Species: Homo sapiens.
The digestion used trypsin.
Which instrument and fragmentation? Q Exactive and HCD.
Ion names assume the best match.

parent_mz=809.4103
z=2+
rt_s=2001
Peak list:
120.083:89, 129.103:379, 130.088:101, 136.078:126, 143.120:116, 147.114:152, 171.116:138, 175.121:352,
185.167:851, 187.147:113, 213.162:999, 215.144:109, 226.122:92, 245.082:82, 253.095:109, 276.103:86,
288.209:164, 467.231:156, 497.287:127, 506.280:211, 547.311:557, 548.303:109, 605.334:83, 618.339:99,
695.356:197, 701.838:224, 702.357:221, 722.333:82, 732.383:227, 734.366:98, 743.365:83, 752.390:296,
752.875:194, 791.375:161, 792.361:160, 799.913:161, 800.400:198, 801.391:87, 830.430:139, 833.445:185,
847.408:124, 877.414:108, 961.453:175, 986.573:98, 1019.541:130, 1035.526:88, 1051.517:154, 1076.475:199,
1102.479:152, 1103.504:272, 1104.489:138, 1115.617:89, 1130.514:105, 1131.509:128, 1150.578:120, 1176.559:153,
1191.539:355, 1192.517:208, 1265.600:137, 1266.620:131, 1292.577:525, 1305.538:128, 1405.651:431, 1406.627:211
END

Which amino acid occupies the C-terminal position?
Arginine, symbol R.

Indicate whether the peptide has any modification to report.
No modifications to list.

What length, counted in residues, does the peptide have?
Number of residues: 14.

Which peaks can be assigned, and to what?
175.121: y1 | 618.339: y5 | 732.383: y6 | 847.408: y7 | 961.453: y8 | 1076.475: y9 | 1405.651: y12 | 213.162: b2 | 185.167: a2 | 800.400: precursor-H2O^2+ | 120.083: immonium F

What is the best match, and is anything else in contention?
VILTDDNDNAPQFR
Match confidence: 0.99
Other contenders: none in contention

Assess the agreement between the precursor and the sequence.
Theory gives m/z 809.3970; the error is then +16.4 ppm.